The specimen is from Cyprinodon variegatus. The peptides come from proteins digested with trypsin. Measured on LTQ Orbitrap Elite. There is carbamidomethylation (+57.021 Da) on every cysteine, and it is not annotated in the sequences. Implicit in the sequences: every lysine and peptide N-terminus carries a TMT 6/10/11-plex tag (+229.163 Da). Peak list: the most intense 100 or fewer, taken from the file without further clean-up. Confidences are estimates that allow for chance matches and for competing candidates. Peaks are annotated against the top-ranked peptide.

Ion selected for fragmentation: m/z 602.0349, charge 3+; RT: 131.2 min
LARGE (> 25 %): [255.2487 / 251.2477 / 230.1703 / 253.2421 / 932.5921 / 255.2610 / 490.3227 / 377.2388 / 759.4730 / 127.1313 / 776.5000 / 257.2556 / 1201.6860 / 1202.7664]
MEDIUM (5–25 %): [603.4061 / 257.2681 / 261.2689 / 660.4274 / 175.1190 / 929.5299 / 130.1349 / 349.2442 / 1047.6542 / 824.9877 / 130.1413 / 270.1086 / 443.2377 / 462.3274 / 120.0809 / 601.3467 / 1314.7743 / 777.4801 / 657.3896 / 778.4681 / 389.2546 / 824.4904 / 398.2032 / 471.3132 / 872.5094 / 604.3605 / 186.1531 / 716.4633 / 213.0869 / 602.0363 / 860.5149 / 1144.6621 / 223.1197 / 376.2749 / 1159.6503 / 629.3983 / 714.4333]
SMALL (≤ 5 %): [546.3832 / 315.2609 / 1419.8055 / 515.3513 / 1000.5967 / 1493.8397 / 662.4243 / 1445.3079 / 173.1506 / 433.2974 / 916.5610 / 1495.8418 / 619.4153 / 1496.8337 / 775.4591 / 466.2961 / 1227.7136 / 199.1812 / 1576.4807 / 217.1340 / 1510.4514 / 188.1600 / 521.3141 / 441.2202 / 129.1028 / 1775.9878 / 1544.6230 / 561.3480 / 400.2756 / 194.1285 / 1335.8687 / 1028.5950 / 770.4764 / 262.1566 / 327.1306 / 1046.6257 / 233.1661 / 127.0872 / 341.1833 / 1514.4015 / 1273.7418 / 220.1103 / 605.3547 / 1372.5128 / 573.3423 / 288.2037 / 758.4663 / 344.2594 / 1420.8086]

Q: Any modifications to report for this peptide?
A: No reportable modification.

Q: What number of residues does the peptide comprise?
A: 12 amino acid residues.

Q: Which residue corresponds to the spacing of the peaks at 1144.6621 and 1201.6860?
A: Here the gap is 57.0239, a match for glycine (G) with its residue mass of 57.0215.

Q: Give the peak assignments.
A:
m/z 230.1703: tag ion
m/z 932.5921: y6
m/z 490.3227: b2
m/z 377.2388: b1
m/z 759.4730: y4-NH3
m/z 127.1313: reporter
m/z 776.5000: y4
m/z 1201.6860: y9
m/z 660.4274: b4
m/z 175.1190: y1
m/z 929.5299: b7
m/z 130.1349: reporter
m/z 349.2442: a1
m/z 130.1413: reporter
m/z 270.1086: int GPD
m/z 462.3274: a2
m/z 120.0809: Imm-F
m/z 1314.7743: y10
m/z 872.5094: b6
m/z 602.0363: parent^3
m/z 1144.6621: y8
m/z 714.4333: y11^2
m/z 515.3513: y2-NH3
m/z 1000.5967: a8
m/z 662.4243: y3-NH3
m/z 1028.5950: b8
m/z 327.1306: int GPDG

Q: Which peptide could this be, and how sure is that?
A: FLIGPDGVPFKR
Reliability: secure, 99%

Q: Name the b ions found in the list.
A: b1, b2, b4, b6, b7 and b8.